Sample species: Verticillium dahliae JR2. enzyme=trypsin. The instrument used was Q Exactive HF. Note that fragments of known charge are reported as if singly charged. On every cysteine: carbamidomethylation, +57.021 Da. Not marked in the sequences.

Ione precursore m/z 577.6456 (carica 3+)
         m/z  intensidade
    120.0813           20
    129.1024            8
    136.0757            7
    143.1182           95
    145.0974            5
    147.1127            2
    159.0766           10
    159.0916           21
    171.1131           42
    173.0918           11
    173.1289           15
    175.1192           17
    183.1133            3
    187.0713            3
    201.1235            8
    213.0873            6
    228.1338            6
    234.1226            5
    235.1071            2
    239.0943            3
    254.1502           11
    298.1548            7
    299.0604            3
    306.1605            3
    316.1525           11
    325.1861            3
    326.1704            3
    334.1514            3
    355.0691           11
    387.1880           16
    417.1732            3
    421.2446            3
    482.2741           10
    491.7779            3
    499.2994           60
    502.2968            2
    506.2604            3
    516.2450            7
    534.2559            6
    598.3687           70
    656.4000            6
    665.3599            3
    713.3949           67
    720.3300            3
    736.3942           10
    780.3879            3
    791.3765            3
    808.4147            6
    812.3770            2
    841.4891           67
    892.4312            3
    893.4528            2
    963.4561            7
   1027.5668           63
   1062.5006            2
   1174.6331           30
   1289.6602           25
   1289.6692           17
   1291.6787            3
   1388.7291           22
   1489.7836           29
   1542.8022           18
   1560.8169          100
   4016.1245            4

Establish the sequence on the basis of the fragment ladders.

The precursor appears at m/z 577.6456 with charge 3+; its neutral mass is 1729.915 Da.

For the y series, read from the C-terminus and start from water plus a proton (19.018):
y1 175.1192: +156.1014 = R
y ion 499.2994: +324.1802 = a gap, left open
y ion 598.3687: +99.0693 = V
y ion 713.3949: +115.0262 = D
y ion 841.4891: +128.0942 = K
y ion 1027.5668: +186.0777 = W
y ion 1174.6331: +147.0663 = F
y ion 1289.6602: +115.0271 = D
y ion 1388.7291: +99.0689 = V
y ion 1489.7836: +101.0545 = T
y ion 1560.8169: +71.0333 = A
The last y ion falls 170.11 short of MH+, which corresponds to a gap that fits A + V, or G + L/I (order open)

Together the steps give [170.11]ATVDFWKDV[324.1802]R, with each open stretch written as its mass.

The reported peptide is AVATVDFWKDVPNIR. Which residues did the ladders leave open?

Gap 170.11 -> AV (170.106)
Gap 324.1802 -> PNI (324.180)
Calculated mass 1729.915 Da; observed 1729.915 Da.

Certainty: high, 99%
Labelled peaks: y(1) at 175.12; y(4) at 499.30; y(5) at 598.37; y(6) at 713.39; y(7) at 841.49; y(7)++ at 421.24; y(8) at 1027.57; y(9) at 1174.63; y(10) at 1289.66; y(11) at 1388.73; y(12) at 1489.78; y(13) at 1560.82; b(2) at 171.11; y(4)-NH3 at 482.27; y(12)-H2O++ at 736.39; y(13)-H2O at 1542.80; b(4)-H2O at 325.19; a(2) at 143.12; int. AT-CO at 145.10; int. AT at 173.09; int. TV-CO at 173.13; int. TV-H2O at 183.11; int. TV at 201.12; int. NI at 228.13; int. TVD at 316.15; int. ATVD at 387.19; immonium F at 120.08; immonium W at 159.09